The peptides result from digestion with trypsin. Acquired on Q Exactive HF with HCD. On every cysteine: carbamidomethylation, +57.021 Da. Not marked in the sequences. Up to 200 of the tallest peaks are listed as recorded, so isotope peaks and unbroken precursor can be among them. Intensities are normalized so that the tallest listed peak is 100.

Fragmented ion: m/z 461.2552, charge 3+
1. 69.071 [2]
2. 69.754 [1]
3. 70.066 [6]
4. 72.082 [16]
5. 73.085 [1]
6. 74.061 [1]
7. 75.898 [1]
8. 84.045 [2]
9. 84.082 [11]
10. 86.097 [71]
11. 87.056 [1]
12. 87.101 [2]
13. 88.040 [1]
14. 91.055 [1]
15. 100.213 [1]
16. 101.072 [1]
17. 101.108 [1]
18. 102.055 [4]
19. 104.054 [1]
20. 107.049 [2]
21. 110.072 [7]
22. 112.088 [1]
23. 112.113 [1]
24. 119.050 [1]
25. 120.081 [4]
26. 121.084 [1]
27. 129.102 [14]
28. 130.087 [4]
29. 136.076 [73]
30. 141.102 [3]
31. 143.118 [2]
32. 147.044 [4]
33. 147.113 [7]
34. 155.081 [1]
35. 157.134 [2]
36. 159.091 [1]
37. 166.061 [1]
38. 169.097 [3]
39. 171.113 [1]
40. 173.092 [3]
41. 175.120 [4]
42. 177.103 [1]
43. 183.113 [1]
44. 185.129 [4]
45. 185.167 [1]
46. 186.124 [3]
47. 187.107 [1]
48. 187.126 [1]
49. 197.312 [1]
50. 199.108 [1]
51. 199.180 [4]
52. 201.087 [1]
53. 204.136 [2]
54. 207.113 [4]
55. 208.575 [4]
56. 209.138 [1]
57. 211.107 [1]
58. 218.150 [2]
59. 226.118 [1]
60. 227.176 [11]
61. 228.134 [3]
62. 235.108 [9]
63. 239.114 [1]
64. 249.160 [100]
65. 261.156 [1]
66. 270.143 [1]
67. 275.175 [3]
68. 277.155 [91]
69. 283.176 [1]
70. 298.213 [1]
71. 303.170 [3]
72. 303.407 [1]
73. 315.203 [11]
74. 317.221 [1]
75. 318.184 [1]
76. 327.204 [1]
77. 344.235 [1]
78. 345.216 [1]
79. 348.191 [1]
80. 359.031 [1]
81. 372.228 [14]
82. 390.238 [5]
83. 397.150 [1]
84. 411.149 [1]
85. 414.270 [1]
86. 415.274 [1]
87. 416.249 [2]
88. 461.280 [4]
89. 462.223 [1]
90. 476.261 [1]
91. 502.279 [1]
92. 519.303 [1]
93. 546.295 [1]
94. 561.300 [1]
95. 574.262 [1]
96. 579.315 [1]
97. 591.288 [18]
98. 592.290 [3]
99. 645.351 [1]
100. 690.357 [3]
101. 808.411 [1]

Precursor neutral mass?
It comes to 1380.744 Da, via (m/z − 1.00728) × 3.

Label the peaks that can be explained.
70.07 Imm-P, 72.08 Imm-V, 73.09 Imm-V isotope, 74.06 y(1)++, 84.08 Imm-K-NH3, 86.10 Imm-L/I, 87.10 Imm-L/I isotope, 88.04 Imm-D, 101.11 Imm-K, 112.09 Imm-R-NH3, 120.08 b(2)-NH3++, 129.10 y(1)-H2O, 130.09 y(1)-NH3, 136.08 Imm-Y, 141.10 internal PA-CO, 147.11 y(1), 169.10 internal PA, 171.11 internal TP-CO, 199.11 internal TP, 218.15 y(2), 249.16 internal IY-CO, 270.14 internal TPA, 277.16 internal IY, 315.20 y(3), 416.25 y(4), 476.26 b(4), 561.30 y(5)-H2O, 574.26 b(5)-NH3, 579.32 y(5), 591.29 b(5), 592.29 b(5) isotope, 690.36 b(6)

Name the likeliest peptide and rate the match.
RVYGDVIYTPAK, 99%

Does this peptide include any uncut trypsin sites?
1, C-terminal to R1.